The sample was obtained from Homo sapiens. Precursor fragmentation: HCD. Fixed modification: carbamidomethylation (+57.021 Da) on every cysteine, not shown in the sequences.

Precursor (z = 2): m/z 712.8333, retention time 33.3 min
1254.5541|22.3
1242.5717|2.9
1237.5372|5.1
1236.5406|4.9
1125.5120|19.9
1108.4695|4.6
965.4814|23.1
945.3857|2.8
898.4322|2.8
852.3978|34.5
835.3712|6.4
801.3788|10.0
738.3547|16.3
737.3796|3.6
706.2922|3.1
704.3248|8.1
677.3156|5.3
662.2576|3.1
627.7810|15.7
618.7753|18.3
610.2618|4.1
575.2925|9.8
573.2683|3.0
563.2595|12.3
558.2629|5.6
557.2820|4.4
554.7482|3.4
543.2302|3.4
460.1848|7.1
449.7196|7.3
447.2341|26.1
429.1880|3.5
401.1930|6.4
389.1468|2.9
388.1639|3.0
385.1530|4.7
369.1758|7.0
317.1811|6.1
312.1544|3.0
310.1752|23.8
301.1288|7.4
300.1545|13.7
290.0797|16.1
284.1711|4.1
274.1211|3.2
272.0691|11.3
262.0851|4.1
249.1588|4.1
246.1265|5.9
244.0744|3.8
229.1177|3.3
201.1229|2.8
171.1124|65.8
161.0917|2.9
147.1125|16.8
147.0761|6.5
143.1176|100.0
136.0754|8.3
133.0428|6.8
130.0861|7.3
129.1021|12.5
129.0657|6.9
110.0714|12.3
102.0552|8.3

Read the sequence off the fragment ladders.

Precursor neutral mass is 1423.652 Da (m/z 712.8333, charge state 2+).

Starting from water plus a proton (19.018), the y series reads from the C-terminus:
y1 147.1125: +128.0947 = K
y2 310.1752: +163.0627 = Y
y3 447.2341: +137.0589 = H
y4 575.2925: +128.0584 = Q
y5 738.3547: +163.0622 = Y
y6 852.3978: +114.0431 = N
y7 965.4814: +113.0836 = L/I
y8 1125.5120: +160.0306 = C(+57.02)
y9 1254.5541: +129.0421 = E
Beyond the last y ion, up to the whole peptide (MH+): 170.11 = possibly A + V, or G + L/I

From a start of one proton (1.007), the b ions read from the N-terminal end:
b2 171.1124: +170.1051 = possibly A + V, or G + L/I
b3 300.1545: +129.0421 = E
b4 460.1848: +160.0303 = C(+57.02)
b5 573.2683: +113.0835 = L/I

Result: {170.1051}ECLNYQHYK, incomplete where a mass is shown. Read L as L or I.

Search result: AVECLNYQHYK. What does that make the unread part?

170.1051 Da is AV, whose residues add up to 170.106.
Total: 1423.655 Da calculated, 1423.652 Da from the precursor.

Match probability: 99%
Fragment annotation: imm(E) (102.0552); imm(H) (110.0714); y(1)-H2O (129.1021); y(1)-NH3 (130.0861); imm(C(cam)) (133.0428); imm(Y) (136.0754); a(2) (143.1176); y(1) (147.1125); b(2) (171.1124); internal VE-CO (201.1229); internal VE (229.1177); internal CL-CO (246.1265); internal EC-CO (262.0851); internal EC-H2O (272.0691); internal CL (274.1211); internal EC (290.0797); b(3) (300.1545); internal HY (301.1288); y(2) (310.1752); internal CLN (388.1639); internal VEC (389.1468); internal YQH (429.1880); y(3) (447.2341); b(4) (460.1848); internal NYQH (543.2302); y(8)-NH3++ (554.7482); y(4)-H2O (557.2820); y(4)-NH3 (558.2629); y(8)++ (563.2595); b(5) (573.2683); y(4) (575.2925); y(9)-H2O++ (618.7753); y(9)++ (627.7810); y(10)++ (677.3156); precursor-NH3++ (704.3248); y(5) (738.3547); y(6)-NH3 (835.3712); y(6) (852.3978); y(7) (965.4814); y(8) (1125.5120); y(9)-H2O (1236.5406); y(9)-NH3 (1237.5372); y(9) (1254.5541)